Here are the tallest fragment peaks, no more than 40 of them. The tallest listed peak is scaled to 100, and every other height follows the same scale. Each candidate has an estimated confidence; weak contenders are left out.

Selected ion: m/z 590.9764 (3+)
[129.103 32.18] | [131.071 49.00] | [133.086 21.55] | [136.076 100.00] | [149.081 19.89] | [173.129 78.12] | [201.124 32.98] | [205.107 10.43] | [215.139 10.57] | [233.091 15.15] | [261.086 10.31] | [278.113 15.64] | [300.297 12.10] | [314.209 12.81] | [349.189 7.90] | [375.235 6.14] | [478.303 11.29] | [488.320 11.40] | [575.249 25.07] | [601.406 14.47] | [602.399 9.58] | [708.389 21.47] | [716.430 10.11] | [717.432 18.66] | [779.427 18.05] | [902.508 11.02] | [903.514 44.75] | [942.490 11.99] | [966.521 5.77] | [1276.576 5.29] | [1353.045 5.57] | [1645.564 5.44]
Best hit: TVILEDGTYATEAFLK (confidence 90%)
PTMs: none; Elemental formula: C81H127N17O27; Monoisotopic mass: 1769.9087 Da; Backbone bonds with an ion: 6 of 15; Protein: Coatomer subunit beta, putative (PF3D7_1429800, Q8ILG6); Order taken from the database: T1-V2, L4-T8, T11-E12, A13-K16
Peak assignments: {"136.076": "Y immonium", "173.129": "a2", "201.124": "b2", "129.103": "y1-18", "708.389": "y6", "779.427": "y7", "314.209": "b3", "942.490": "y8", "478.303": "y4"}

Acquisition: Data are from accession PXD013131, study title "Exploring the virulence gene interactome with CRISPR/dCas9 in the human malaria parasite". Taxon: Plasmodium falciparum 3D7. Sample conditions: strain: 3D7. Protease used: trypsin. The peptide ions were fragmented by HCD; the mass spectrometer was Q Exactive HF-X.